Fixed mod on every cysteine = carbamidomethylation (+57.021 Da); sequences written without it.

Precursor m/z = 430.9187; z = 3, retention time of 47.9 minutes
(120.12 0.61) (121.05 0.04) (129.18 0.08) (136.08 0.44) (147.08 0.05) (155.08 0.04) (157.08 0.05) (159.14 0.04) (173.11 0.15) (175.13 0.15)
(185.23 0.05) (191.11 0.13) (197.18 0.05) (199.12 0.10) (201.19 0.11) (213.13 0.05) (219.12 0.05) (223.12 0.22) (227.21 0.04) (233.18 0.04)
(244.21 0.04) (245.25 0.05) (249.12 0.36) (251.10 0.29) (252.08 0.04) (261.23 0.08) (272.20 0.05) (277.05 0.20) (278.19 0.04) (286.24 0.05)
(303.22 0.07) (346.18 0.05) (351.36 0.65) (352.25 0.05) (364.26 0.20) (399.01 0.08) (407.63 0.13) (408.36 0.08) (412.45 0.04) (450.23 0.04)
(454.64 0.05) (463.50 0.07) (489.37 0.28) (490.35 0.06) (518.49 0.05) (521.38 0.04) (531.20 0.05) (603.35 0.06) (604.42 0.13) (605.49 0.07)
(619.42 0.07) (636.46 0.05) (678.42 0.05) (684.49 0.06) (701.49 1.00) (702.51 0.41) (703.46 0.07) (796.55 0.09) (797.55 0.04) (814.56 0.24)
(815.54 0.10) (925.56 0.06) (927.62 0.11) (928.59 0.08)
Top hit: LSYLLPDSVKR [very high, 99%]
Modifications: none
Formula: C59H99N15O17
Precursor error: -0.1 ppm
Matched intensity: 54%
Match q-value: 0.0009
Order not fixed by the main ion series: L1-S2, S8-K10
Peak assignments: 136.08 immonium Y; 173.11 a2; 175.13 y1; 201.19 b2; 245.25 y4++; 286.24 y2-NH3; 351.36 y6++; 364.26 b3; 399.01 y7-H2O++; 407.63 y7++; 489.37 y4; 490.35 y4 13C; 604.42 y5; 701.49 y6; 702.51 y6 13C; 796.55 y7-H2O; 814.56 y7; 815.54 y7 13C; 927.62 y8; 928.59 y8 13C

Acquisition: The sample derives from Toxoplasma gondii. Proteins were digested with trypsin. Which instrument? Orbitrap Eclipse. Low-resolution MS/MS; allow 0.5 m/z on fragment masses.